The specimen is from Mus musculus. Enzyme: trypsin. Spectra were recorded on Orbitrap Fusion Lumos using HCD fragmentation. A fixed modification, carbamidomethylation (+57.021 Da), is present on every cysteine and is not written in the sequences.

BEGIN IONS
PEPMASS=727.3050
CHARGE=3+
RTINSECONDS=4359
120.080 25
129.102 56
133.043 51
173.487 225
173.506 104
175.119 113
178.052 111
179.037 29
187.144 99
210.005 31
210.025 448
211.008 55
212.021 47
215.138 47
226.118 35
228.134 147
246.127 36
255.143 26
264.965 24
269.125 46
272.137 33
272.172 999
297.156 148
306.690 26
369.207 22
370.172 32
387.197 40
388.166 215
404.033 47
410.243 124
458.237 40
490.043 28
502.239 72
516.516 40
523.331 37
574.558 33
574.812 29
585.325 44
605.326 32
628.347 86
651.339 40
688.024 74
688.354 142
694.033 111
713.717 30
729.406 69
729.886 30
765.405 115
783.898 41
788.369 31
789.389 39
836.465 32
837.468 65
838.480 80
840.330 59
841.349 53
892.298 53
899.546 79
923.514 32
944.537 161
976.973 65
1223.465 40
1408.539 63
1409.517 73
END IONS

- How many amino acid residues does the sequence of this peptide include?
  It contains 19 residues.

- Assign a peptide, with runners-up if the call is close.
  * VQCIPGNTSCCDCGLADPR - very strong, 99%

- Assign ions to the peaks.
  imm. C(cam) (133.043); y1 (175.119); b2 (228.134); y2-NH3 (255.143); int PGN (269.125); y2 (272.172); y3-NH3 (370.172); y3 (387.197); b3 (388.166); y4 (458.237); y6 (628.347); y7 (788.369); y15²⁺ (840.330); y10 (1223.465)

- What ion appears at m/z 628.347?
  m/z 628.347 corresponds to y6, i.e. the last 6 residues (GLADPR), charge 1+.

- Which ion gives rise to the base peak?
  m/z 272.172 corresponds to y2, i.e. the last 2 residues (PR), charge 1+.

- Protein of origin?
  Arf-GAP with coiled-coil, ANK repeat and PH domain-containing protein 2 (Acap2, Q6ZQK5), residues 405 to 423.